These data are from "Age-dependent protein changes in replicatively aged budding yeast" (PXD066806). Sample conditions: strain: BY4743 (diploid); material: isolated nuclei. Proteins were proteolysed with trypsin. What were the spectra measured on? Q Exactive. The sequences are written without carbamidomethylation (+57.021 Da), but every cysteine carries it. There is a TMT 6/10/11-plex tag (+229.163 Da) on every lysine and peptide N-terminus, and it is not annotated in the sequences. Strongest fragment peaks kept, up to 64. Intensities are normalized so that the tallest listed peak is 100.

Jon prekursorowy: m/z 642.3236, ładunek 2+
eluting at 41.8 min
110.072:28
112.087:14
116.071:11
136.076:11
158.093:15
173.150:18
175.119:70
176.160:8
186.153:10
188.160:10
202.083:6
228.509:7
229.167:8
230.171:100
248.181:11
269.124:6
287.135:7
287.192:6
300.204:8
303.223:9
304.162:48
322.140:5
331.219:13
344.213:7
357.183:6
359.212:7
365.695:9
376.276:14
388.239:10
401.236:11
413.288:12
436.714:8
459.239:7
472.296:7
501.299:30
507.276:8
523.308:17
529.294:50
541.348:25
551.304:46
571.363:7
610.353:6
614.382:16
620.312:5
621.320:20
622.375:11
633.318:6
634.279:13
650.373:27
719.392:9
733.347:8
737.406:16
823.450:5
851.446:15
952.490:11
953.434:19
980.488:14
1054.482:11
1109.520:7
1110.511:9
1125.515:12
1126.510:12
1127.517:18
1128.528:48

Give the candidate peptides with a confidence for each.
TGYVSNEER
Confidence: 0.99
Other contenders: nothing close

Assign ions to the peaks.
[(230.171, "tag ion"), (175.119, "y1"), (304.162, "y2"), (551.304, "b3"), (650.373, "b4"), (953.434, "y8"), (523.308, "a3"), (737.406, "b5"), (158.093, "y1-NH3"), (851.446, "b6"), (980.488, "b7"), (112.087, "immonium R-NH3"), (331.219, "b1"), (634.279, "y5"), (622.375, "a4"), (952.490, "a7"), (136.076, "immonium Y"), (388.239, "b2"), (303.223, "a1"), (719.392, "b5-H2O"), (733.347, "y6"), (287.135, "y2-NH3"), (633.318, "prec-H2O^2"), (823.450, "a6")]

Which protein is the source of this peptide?
Respiratory supercomplex factor 2, mitochondrial (RCF2, P53721), residues 208 to 216.

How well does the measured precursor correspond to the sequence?
Calculated m/z: 642.3251; error: -2.3 ppm.